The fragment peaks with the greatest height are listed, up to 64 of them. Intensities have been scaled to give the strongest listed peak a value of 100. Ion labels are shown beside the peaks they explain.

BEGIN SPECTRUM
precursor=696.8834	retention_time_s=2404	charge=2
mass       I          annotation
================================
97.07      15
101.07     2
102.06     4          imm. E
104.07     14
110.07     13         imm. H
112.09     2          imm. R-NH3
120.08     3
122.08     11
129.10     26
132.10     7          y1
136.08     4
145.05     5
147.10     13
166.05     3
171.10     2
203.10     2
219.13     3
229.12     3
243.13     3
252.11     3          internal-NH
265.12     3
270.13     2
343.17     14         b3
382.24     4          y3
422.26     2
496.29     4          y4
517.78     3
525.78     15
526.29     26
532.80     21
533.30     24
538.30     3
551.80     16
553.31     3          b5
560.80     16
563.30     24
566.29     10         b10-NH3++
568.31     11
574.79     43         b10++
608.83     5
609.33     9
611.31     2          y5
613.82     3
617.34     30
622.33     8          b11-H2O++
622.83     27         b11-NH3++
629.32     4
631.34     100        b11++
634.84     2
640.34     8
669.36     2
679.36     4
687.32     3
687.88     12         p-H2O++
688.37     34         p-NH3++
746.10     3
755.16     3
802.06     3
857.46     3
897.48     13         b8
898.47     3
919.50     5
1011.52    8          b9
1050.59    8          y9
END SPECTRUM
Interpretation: GERPLTKDNHLL
Est. probability: 0.99
Runners-up: none in contention
Chemical formula: C60H101N19O19
Mass error: +0.1 ppm
Bonds covered: 7 of 11
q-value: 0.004
Protein: Endoplasmic reticulum chaperone BiP (HSPA5, P11021)
Residues: 468-479
Taxon: Homo sapiens
Residues whose order the peaks leave open: G1-R3, P4-L5, T6-K7

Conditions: Sample origin: Homo sapiens. The sample: strain: HMy2.C1R transfected with HLA-B*40:02; material: B lymphoblastoid cells; extract: HLA class I-bound peptides (W6/32 immunoaffinity, acid elution). Digestion enzyme: none used. The measurements used Q Exactive as the mass spectrometer and HCD for fragmentation.